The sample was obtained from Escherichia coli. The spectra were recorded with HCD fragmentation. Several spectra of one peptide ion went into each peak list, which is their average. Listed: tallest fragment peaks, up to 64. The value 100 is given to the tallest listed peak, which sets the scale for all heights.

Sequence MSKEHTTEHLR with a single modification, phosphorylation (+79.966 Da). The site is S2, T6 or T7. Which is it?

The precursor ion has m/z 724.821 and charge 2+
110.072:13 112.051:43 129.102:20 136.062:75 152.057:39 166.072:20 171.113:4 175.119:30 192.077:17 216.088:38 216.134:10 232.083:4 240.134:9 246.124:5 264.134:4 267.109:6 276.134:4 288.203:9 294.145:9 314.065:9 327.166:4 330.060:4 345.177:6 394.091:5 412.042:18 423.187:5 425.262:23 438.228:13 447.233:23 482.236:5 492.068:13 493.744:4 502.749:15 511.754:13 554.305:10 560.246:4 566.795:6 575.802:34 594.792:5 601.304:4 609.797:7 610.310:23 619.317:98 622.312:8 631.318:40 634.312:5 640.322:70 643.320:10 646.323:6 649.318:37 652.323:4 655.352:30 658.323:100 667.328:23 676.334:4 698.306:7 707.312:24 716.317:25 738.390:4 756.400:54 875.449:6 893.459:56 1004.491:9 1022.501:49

The modification lies on S2, hence MS(ph)KEHTTEHLR. Evidence: y(6)+ at 756.400, y(7)+ at 893.459 and y(8)+ at 1022.501. Fits S2. Does not fit T6. Compatible with y(6)+ at 756.400, y(7)+ at 893.459 and y(8)+ at 1022.501: S2. Not compatible: T7.

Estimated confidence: 99%
Explained peaks:
imm. H	110.072
y(1)+	175.119
y(2)+	288.203
y(3)+	425.262
y(7)-H2O++	438.228
y(7)++	447.233
y(8)-H2O++	502.749
y(8)++	511.754
y(4)+	554.305
y(9)-H2O++	566.795
y(9)++	575.802
y(10)-H3PO4++	610.310
y(5)+	655.352
y(6)-H2O+	738.390
y(6)+	756.400
y(7)-H2O+	875.449
y(7)+	893.459
y(8)-H2O+	1004.491
y(8)+	1022.501